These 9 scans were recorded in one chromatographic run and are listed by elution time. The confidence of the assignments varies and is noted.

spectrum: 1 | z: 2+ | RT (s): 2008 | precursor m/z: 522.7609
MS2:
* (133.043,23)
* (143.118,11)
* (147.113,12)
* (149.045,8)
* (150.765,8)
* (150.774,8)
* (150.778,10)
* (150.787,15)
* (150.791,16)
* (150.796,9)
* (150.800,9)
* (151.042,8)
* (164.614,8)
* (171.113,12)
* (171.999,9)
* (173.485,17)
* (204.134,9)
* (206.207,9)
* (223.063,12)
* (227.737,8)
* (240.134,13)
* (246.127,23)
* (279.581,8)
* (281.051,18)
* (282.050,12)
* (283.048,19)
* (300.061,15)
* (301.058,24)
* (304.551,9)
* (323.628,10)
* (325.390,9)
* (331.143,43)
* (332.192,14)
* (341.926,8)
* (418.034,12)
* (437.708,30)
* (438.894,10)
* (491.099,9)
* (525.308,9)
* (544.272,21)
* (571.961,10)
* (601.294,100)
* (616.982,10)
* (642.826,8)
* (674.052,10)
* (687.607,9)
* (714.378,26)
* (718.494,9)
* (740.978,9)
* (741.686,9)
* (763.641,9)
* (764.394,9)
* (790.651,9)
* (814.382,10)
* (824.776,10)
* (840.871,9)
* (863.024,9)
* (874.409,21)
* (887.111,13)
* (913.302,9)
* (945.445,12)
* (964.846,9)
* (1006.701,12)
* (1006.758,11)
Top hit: no confident match

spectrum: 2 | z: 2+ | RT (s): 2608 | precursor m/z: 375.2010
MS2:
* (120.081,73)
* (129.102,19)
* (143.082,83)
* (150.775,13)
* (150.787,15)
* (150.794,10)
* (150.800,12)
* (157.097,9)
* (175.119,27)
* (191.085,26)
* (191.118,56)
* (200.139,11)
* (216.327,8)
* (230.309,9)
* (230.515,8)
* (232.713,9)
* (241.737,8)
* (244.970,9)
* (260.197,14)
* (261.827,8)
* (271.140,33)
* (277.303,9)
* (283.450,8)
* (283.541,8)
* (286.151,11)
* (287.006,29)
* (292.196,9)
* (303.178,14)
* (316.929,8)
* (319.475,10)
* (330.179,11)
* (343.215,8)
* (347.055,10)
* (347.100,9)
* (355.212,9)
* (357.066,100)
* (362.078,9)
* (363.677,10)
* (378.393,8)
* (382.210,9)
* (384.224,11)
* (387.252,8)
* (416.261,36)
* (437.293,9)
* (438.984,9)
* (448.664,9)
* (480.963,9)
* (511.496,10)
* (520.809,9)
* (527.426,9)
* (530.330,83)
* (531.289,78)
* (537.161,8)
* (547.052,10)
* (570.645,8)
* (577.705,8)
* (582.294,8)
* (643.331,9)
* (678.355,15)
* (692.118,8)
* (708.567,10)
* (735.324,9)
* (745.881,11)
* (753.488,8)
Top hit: unidentified

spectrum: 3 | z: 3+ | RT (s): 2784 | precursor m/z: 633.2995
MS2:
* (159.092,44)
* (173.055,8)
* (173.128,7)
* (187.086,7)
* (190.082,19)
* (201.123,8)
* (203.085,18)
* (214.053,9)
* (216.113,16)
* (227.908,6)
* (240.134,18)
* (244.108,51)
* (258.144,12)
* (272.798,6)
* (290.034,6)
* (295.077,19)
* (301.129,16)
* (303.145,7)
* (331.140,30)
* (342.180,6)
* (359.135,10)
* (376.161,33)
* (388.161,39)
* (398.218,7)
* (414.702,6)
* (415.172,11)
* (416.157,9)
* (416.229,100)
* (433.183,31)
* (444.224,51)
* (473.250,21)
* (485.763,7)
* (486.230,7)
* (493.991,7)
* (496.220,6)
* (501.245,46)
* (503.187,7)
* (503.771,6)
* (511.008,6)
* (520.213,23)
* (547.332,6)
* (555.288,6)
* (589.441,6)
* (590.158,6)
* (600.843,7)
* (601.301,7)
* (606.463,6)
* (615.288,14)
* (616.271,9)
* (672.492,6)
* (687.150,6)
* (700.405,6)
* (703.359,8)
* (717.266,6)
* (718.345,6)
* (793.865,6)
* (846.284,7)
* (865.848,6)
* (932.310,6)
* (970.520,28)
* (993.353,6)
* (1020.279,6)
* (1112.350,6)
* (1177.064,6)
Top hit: not identified

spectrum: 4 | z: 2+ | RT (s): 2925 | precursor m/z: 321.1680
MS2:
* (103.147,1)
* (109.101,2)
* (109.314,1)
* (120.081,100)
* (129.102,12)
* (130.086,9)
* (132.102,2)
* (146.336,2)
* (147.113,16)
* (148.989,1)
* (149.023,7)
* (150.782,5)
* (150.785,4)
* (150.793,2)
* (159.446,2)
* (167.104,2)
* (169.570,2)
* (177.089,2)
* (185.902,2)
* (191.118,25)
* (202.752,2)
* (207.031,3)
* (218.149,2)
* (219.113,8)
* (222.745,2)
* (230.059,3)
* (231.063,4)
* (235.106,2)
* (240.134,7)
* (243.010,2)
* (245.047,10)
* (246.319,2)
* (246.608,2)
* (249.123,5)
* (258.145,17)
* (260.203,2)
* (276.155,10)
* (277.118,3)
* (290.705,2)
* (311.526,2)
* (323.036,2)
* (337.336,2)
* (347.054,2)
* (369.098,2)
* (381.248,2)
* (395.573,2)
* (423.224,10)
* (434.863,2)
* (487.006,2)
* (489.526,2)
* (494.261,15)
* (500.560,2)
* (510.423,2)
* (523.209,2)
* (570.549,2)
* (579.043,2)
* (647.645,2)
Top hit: no confident match

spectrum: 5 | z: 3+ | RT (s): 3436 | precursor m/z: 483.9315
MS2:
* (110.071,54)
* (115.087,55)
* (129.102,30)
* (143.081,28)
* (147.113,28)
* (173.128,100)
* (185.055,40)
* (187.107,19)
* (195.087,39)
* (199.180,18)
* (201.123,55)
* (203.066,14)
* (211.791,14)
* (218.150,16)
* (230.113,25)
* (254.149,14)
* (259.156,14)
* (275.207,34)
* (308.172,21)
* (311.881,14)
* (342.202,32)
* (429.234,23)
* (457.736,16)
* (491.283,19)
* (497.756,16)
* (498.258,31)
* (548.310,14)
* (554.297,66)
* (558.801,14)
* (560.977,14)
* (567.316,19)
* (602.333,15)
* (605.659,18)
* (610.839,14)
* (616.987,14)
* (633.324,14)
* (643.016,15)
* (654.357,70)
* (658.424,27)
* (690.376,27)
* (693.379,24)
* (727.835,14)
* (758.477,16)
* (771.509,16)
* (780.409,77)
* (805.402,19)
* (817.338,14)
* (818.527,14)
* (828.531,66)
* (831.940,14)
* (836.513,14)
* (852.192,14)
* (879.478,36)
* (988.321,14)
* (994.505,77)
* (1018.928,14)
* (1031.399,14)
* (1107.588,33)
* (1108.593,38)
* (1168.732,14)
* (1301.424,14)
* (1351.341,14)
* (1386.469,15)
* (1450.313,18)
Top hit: no reliable match

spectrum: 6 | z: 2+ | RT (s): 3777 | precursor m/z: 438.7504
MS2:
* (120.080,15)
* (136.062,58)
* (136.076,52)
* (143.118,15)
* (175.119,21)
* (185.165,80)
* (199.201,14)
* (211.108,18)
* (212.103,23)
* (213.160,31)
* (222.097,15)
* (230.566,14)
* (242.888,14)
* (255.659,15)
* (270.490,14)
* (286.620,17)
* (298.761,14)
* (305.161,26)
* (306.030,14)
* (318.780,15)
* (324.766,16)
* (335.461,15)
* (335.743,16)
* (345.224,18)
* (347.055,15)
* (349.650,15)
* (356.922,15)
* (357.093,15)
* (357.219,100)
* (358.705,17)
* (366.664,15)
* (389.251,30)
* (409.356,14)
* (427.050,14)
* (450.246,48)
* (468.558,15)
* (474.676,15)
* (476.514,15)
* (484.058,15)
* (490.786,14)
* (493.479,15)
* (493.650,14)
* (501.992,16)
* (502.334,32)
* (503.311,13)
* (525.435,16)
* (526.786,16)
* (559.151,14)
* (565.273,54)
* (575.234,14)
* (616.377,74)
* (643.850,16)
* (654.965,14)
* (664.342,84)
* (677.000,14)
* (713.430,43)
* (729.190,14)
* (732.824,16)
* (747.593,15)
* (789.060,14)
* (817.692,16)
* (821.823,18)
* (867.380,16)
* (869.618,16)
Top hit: LVVDGAFR
Reliability: medium, 70%
Not ruled out: YPNLTIR - very low, 5%; something unlisted - very low, 25%
Peak identities, taking the likeliest candidate: 664.342: y6, 185.165: a2, 565.273: y5, 450.246: y4, 213.160: b2, 305.161: y2-NH3, 175.119: y1, 120.080: Imm-F

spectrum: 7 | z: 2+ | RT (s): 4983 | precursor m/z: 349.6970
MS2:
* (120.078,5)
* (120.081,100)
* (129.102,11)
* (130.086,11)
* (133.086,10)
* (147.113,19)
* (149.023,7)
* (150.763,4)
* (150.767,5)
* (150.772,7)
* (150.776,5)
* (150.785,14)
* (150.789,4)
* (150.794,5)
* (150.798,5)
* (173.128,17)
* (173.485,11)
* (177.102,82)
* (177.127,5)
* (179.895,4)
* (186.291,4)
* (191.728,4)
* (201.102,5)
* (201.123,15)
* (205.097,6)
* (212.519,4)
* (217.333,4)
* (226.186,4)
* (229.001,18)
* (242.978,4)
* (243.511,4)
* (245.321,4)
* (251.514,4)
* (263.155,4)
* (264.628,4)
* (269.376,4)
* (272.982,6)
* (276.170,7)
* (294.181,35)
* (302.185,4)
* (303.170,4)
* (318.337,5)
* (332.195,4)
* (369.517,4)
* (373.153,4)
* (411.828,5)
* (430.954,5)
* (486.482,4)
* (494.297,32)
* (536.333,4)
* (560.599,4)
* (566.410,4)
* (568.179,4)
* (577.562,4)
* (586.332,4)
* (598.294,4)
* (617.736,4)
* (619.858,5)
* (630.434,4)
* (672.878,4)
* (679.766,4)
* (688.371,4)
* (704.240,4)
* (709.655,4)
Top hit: unknown

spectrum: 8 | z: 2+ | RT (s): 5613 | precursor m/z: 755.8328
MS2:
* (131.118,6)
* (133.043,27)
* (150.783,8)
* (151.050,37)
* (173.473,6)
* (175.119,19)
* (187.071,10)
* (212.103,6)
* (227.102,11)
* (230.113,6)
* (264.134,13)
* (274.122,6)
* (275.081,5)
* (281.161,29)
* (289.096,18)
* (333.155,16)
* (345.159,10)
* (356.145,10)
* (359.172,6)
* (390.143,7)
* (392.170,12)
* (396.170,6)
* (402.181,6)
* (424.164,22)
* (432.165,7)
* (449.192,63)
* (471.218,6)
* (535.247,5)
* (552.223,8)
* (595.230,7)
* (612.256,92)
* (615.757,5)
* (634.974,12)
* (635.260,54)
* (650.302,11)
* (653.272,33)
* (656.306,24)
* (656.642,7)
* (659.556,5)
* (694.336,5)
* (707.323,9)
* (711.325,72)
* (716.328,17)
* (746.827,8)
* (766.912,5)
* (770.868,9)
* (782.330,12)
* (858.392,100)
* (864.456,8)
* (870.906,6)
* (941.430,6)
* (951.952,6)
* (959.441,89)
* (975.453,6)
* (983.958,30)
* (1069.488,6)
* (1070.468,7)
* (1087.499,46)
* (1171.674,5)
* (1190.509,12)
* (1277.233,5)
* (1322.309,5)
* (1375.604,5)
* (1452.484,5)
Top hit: no confident match

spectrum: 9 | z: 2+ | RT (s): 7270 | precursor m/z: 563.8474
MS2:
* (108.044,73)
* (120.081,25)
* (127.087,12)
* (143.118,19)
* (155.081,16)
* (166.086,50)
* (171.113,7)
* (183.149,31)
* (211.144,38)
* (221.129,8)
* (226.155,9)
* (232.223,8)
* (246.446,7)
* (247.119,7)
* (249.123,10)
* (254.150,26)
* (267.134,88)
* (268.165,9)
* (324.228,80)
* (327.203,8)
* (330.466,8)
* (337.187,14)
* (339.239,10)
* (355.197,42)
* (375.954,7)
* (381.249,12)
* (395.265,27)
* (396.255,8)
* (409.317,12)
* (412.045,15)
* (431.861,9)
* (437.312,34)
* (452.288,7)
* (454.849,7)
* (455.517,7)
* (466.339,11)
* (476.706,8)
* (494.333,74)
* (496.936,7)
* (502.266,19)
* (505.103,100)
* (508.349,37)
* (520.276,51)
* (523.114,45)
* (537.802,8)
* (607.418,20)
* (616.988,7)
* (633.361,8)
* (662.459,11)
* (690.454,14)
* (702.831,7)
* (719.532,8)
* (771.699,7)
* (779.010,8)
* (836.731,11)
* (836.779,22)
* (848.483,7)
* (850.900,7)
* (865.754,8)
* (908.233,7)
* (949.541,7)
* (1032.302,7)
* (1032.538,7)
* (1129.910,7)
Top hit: no reliable match

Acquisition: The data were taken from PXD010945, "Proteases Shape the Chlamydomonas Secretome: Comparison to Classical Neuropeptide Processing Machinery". Origin (species): Chlamydomonas reinhardtii. Experimental condition: material: soluble secretome of mating gametes; extract: SDS-PAGE gel slice, tryptic digest. Digestion of the proteins employed trypsin. Analysis was carried out on Orbitrap Fusion.